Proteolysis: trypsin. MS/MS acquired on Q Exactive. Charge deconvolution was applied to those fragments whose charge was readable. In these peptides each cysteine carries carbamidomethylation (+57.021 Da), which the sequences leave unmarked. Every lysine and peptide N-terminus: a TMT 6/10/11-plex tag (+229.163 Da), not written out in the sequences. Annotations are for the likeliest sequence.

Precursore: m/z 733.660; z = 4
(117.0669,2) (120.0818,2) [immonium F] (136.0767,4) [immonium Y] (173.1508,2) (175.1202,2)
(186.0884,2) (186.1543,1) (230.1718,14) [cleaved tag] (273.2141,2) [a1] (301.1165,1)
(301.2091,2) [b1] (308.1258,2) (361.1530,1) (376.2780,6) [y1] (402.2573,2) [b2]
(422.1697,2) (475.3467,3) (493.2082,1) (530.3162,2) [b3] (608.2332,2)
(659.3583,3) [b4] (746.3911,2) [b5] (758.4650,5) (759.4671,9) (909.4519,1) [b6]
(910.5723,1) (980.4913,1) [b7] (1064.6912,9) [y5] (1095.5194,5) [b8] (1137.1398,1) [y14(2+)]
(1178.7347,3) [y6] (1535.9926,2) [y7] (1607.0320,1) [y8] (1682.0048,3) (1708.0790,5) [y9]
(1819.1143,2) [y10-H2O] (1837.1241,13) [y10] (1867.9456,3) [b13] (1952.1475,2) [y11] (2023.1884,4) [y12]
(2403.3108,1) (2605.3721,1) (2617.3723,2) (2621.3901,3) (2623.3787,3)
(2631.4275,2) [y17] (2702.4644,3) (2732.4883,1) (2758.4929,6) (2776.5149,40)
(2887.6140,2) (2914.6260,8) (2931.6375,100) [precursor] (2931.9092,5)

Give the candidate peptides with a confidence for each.
ATQESYADETAKNPSFKK (0.99)

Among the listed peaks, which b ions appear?
b1, b2, b3, b4, b5, b6, b7, b8 and b13.

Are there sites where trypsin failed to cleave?
2 skipped, after K12 and K17.